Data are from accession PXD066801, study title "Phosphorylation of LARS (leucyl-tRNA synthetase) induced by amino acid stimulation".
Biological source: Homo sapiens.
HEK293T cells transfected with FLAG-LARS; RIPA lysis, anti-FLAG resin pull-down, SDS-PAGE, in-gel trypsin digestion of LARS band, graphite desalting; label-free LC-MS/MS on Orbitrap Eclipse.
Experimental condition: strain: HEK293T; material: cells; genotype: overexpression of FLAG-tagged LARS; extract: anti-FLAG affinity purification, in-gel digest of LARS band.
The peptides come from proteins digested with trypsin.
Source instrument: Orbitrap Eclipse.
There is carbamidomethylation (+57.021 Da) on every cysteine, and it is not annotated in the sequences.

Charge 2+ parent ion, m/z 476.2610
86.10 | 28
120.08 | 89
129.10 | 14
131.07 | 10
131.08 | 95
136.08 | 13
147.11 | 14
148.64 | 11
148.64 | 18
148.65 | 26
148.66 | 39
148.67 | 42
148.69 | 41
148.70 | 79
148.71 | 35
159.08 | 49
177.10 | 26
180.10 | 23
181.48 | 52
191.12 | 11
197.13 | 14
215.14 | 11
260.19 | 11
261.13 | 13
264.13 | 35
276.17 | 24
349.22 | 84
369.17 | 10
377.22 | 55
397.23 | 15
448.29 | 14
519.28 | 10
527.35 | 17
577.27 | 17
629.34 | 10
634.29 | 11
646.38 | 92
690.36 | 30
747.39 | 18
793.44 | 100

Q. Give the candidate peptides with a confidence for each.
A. SAFGDLTIK - strong

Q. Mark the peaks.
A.
* 86.10 = imm L/I
* 120.08 = imm F
* 129.10 = y1-H2O
* 131.08 = a2
* 147.11 = y1
* 159.08 = b2
* 260.19 = y2
* 397.23 = y7++
* 629.34 = y6-NH3
* 646.38 = y6
* 793.44 = y7